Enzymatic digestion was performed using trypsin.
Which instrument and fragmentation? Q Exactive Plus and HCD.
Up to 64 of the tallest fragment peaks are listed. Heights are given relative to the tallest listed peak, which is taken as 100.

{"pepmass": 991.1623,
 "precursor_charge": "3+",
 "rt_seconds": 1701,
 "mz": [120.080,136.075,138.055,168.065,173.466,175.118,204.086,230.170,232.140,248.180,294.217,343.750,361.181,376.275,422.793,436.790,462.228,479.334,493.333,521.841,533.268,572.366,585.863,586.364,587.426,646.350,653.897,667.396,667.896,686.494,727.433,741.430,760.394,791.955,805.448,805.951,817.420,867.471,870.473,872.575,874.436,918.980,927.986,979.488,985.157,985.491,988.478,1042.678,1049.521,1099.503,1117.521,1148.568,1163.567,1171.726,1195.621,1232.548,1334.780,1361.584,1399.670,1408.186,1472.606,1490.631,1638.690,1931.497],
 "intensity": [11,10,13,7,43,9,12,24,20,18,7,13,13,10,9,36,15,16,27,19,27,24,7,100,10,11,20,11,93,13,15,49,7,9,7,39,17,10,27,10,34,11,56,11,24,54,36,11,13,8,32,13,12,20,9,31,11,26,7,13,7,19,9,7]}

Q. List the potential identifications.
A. (tmt)-K(tmt)VWLGEYFEEDENGGNLATEGR (99%)

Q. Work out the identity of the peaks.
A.
- y1, 175.118
- y2, 232.140
- y3, 361.181
- y4, 462.228
- y5, 533.268
- y6, 646.350
- y7, 760.394
- y8, 817.420
- y9, 874.436
- y10, 988.478
- y11, 1117.521
- y12, 1232.548
- y13, 1361.584
- y14, 1490.631
- b1, 587.426
- b1 2+, 294.217
- b2, 686.494
- b2 2+, 343.750
- b3, 872.575
- b3 2+, 436.790
- b4 2+, 493.333
- b5, 1042.678
- b5 2+, 521.841
- b6, 1171.726
- b6 2+, 586.364
- b7, 1334.780
- b7 2+, 667.896
- b8 2+, 741.430
- b9 2+, 805.951
- b10 2+, 870.473
- b11 2+, 927.986
- b13 2+, 1049.521
- b16 2+, 1163.567
- y11-H2O, 1099.503
- b11-H2O 2+, 918.980
- parent-H2O 3+, 985.157
- parent-NH3 3+, 985.491
- F immonium, 120.080
- Y immonium, 136.075
- whole tag, 230.170

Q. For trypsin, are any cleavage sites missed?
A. Uncut after K1; total 1.

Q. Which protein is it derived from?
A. Phosphoketolase-like protein (CTHT_0017250, G0S2H5, Chaetomium thermophilum), residues 456 to 477.

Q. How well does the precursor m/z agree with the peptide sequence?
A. The theoretical value, m/z 991.1661, yields a relative error of -3.8 ppm.

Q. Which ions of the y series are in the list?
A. y1, y2, y3, y4, y5, y6, y7, y8, y9, y10, y11, y12, y13 and y14.